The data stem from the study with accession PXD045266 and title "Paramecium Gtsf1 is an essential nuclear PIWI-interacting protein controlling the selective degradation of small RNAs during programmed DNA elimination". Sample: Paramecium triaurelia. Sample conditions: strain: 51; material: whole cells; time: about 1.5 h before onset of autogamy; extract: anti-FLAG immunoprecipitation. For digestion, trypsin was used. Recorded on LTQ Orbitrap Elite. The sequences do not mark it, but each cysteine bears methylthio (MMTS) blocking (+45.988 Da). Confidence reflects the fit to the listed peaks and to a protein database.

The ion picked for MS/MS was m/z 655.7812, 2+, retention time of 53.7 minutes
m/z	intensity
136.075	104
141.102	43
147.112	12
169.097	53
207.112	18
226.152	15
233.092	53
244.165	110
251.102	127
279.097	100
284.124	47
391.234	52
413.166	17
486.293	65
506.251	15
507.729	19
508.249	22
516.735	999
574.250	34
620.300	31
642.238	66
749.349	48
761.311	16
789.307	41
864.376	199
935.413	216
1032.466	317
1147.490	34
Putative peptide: YDPADENDFPK - 99%
Modified residues: none; Precursor error: +1.2 ppm; Share of listed intensity explained: 91%; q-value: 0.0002
Fragment assignments: Y immonium (136.08), PA-CO internal (141.10), y1 (147.11), PA internal (169.10), y2 (244.17), a2 (251.10), b2 (279.10), DPA internal (284.12), y3 (391.23), PADE internal (413.17), y9-H2O++ (507.73), y9++ (516.74), y10++ (574.25), y5 (620.30), PADEND internal (642.24), y6 (749.35), y7 (864.38), y8 (935.41), y9 (1032.47), y10 (1147.49)